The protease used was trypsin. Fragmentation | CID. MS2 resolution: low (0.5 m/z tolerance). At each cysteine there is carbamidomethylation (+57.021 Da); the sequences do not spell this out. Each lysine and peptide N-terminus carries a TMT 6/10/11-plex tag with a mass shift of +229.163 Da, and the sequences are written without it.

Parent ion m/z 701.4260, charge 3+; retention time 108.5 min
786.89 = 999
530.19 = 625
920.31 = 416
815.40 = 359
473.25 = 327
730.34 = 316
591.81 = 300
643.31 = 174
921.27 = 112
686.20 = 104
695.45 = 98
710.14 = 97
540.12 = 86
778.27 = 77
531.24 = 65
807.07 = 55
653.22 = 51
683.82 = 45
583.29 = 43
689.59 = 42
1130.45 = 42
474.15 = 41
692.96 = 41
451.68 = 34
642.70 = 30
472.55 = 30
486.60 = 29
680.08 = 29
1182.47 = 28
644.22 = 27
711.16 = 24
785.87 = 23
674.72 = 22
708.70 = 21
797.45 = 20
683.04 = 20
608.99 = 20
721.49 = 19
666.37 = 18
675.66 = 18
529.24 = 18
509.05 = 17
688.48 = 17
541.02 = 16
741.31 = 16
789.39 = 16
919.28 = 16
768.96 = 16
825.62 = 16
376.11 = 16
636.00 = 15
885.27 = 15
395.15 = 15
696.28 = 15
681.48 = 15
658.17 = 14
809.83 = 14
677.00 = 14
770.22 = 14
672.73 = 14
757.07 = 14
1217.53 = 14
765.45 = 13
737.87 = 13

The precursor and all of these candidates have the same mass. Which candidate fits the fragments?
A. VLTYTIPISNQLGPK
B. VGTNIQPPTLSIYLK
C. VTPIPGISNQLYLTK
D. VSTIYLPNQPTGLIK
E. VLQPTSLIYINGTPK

Choose A, VLTYTIPISNQLGPK. In terms of matched b and y ions, the counts are 12 for A, 2 for B, 3 for C, 1 for D and 3 for E.

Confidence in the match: 99%
Peak assignments: 473.25: y2 | 530.19: y3 | 643.31: y4 | 486.60: y7^2+ | 1182.47: y9 | 591.81: y9^2+ | 920.31: b6 | 1130.45: b8 | 730.34: b11^2+ | 786.89: b12^2+ | 815.40: b13^2+ | 695.45: precursor-H2O^3+ | 474.15: y2 iso1 | 531.24: y3 iso1 | 644.22: y4 iso1 | 921.27: b6 iso1